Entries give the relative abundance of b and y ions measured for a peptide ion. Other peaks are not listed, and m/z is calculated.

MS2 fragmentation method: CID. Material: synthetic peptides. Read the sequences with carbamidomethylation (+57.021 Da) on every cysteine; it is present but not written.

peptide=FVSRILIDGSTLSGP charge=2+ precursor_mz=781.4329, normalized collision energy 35
247.144	1	b2
260.124	13	y3
334.176	1	b3
373.208	9	y4
415.268	1	b7++
474.256	15	y5
490.277	6	b4
501.293	4	b9++
561.288	11	y6
595.332	13	b11++
603.361	20	b5
618.309	27	y7
651.874	15	b12++
658.364	35	y13++
695.390	53	b13++
716.445	71	b6
723.901	93	b14++
733.336	77	y8
829.529	100	b7
846.420	44	y9
944.556	44	b8
959.504	16	y10
1001.578	15	b9
1072.589	4	y11
1088.610	32	b10
1189.658	23	b11
1228.690	3	y12
1302.742	80	b12
1315.722	10	y13
1389.774	40	b13
1446.795	19	b14

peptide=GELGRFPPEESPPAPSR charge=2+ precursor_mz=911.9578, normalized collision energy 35
300.155	1	b3
357.177	1	b4
359.204	2	y3
427.730	1	b8++
430.241	2	y4
485.235	1	y9++
492.251	1	b9++
513.278	9	b5
527.294	4	y5
533.762	3	y10++
582.288	7	y11++
600.288	2	b11++
624.346	16	y6
660.346	9	b6
697.341	1	b13++
711.378	23	y7
732.859	3	b14++
733.873	3	y13++
757.399	2	b7
762.384	2	y14++
781.386	4	b15++
818.926	100	y15++
840.421	17	y8
883.447	8	y16++
969.464	3	y9
983.495	14	b9
1066.516	5	y10
1112.537	17	b10
1163.569	27	y11
1199.569	9	b11
1296.622	1	b12
1310.638	13	y12
1464.712	5	b14
1466.739	1	y13
1561.765	1	b15
1648.797	2	b16

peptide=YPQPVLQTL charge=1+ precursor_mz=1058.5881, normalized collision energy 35
361.208	2	y3
389.182	7	b3
474.292	4	y4
486.235	2	b4
573.361	3	y5
585.303	26	b5
670.413	100	y6
698.387	49	b6
798.472	21	y7
826.446	64	b7
895.525	10	y8
927.493	24	b8

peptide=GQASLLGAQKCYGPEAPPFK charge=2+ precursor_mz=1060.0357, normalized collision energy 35
344.156	3	b4
391.234	11	y3
457.241	5	b5
477.772	3	b10++
488.287	86	y4
559.324	39	y5
570.325	5	b6
583.271	5	y10++
627.346	6	b7
639.319	5	b12++
647.318	4	y11++
667.830	7	b13++
688.366	4	y6
698.383	12	b8
711.348	9	y12++
716.356	4	b14++
746.866	5	y13++
775.377	18	y14++
785.419	24	y7
816.396	7	b16++
826.442	8	b9
831.919	12	y15++
842.441	41	y8
888.461	21	y16++
913.449	14	b18++
931.977	25	y17++
954.537	8	b10
967.496	21	y18++
986.983	17	b19++
1005.504	33	y9
1031.525	20	y19++
1114.567	6	b11
1165.535	32	y10
1277.631	21	b12
1293.630	32	y11
1334.652	17	b13
1421.688	18	y12
1431.705	2	b14
1492.725	18	y13
1549.747	54	y14
1560.748	34	b15
1631.785	100	b16
1662.831	12	y15
1728.837	3	b17
1825.890	1	b18
1862.947	1	y17

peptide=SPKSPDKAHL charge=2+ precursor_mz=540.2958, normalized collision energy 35
185.092	5	b2
269.161	10	y2
313.187	21	b3
340.198	5	y3
340.690	2	y6++
384.206	7	y7++
400.219	47	b4
406.219	2	b8++
448.253	92	y8++
468.293	39	y4
474.749	100	b9++
496.780	24	y9++
612.299	9	b6
680.373	62	y6
740.394	6	b7
767.405	58	y7
811.431	10	b8
895.500	1	y8
948.490	2	b9

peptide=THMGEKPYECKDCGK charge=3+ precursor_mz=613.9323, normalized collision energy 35
204.134	1	y2
214.092	1	b4++
239.114	15	b2
240.100	2	y4++
304.147	1	y5++
364.165	9	y3
370.154	8	b3
384.162	3	y6++
391.187	1	b7++
427.176	1	b4
448.684	1	y7++
472.718	1	b8++
479.192	2	y4
530.215	1	y8++
537.240	1	b9++
556.218	4	b5
578.742	5	y9++
607.287	5	y5
617.255	1	b10++
642.789	7	y10++
681.302	1	b11++
684.313	2	b6
707.310	2	y11++
735.821	37	y12++
738.816	7	b12++
767.317	4	y6
781.366	1	b7
801.341	100	y13++
818.831	1	b13++
847.342	3	b14++
869.871	1	y14++
896.360	2	y7
944.429	1	b8
1059.423	1	y8
1073.472	1	b9
1156.476	8	y9
1233.503	1	b10
1284.571	1	y10
1361.598	1	b11
1470.635	1	y12
1476.625	1	b12